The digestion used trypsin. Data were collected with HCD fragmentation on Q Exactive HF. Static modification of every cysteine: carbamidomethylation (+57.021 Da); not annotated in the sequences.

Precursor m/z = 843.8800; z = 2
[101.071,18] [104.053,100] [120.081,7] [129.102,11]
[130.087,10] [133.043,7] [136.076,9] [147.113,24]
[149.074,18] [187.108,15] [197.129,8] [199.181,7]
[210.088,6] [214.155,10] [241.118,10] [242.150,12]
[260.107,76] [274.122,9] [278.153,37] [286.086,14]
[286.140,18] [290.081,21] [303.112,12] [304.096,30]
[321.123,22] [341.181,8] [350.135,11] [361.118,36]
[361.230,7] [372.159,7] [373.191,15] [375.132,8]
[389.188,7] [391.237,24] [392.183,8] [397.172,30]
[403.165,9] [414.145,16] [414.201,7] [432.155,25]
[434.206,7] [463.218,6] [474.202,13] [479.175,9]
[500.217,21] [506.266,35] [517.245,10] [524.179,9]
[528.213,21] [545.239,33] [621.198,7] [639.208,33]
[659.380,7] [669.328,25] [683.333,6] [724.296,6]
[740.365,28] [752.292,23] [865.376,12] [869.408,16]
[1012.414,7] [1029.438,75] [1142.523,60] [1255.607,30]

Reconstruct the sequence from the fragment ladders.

The precursor m/z of 843.8800 at charge 2+ translates to a neutral mass of 1685.745 Da.

Start at 19.018 (water plus a proton) and follow the y series from the C-terminus:
y1 147.113: +128.095 = K
y2 278.153: +131.040 = M
y3 391.237: +113.084 = L/I
y4 506.266: +115.029 = D
y5 669.328: +163.062 = Y
y6 740.365: +71.037 = A
y7 869.408: +129.043 = E
y8 1029.438: +160.030 = C(+57.02)
y9 1142.523: +113.085 = L/I
y10 1255.607: +113.084 = L/I
Gap from the last y ion to MH+: 431.15 = a gap of unknown composition

b series, N-terminal residue first, counted from a proton (1.007):
b(n) 304.096: +303.089 = a gap of unknown composition
b(n) 432.155: +128.059 = Q
b(n) 545.239: +113.084 = L/I

Sequence with mass gaps: <gap 303.089>QLLCEAYDLMK. Mass does not tell L from I, so L stands for either.

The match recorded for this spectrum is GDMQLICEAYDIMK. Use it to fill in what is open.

303.089 = GDM (calculated 303.089)
Total: 1685.746 Da calculated, 1685.745 Da from the precursor.

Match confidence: high, 99%
Peak annotations:
101.071  Imm-Q
104.053  Imm-M
129.102  y1-H2O
130.087  y1-NH3
133.043  Imm-C(cam)
136.076  Imm-Y
147.113  y1
214.155  internal QL-CO
242.150  internal QL
260.107  internal MQ
274.122  internal IC
278.153  y2
286.086  b3-H2O
290.081  internal CE
304.096  b3
350.135  internal AYD
361.118  internal CEA
373.191  internal MQL
375.132  internal DMQ
391.237  y3
392.183  internal YDI
403.165  internal ICE
414.145  b4-H2O
432.155  b4
463.218  internal AYDI
474.202  internal ICEA
479.175  internal EAYD
506.266  y4
517.245  a5
524.179  internal CEAY
528.213  b5-NH3
545.239  b5
669.328  y5
683.333  y11-H2O++
740.365  y6
869.408  y7
1012.414  y8-NH3
1029.438  y8
1142.523  y9
1255.607  y10